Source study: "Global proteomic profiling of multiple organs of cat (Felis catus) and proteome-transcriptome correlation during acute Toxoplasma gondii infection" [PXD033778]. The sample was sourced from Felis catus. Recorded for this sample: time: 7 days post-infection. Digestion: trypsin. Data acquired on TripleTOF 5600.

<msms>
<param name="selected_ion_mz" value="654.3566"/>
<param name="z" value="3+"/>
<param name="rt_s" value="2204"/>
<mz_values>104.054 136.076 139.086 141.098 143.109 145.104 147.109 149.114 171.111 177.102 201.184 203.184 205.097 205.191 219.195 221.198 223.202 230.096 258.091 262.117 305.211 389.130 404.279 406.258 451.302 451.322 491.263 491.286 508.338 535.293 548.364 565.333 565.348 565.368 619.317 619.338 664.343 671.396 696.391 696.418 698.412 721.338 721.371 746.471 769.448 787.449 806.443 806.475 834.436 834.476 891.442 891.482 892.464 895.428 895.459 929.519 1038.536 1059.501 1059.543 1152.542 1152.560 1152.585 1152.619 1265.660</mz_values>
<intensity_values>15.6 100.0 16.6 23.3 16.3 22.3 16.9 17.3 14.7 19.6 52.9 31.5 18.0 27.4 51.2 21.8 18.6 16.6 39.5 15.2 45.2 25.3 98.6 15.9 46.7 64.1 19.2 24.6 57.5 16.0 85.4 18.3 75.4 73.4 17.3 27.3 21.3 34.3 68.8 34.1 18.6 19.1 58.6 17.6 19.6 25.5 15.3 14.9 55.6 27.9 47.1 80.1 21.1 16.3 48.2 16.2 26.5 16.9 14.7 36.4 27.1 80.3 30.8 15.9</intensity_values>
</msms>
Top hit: (itraq8)-TEEGLGFNIMGGK(itraq8)
How sure: 99%
Not ruled out: none in contention
Mods: an iTRAQ 8-plex tag on the N-terminus and an iTRAQ 8-plex tag on K13 | Formula: C72[13C]14H141N21[15N]2O26S | Calculated mass: 1960.0549 Da | Mass error: -3.5 ppm | Precursor neutral mass: 1960.048 Da
Ion assignments: Imm-M = 104.054, whole tag = 305.211, b1 = 406.258, y1 = 451.322, y2 = 508.338, b2 = 535.293, y3 = 565.368, b3 = 664.343, y4 = 696.391, b4 = 721.371, b5 = 834.436, b6 = 891.482, b7 = 1038.536, b8 = 1152.585, b9 = 1265.660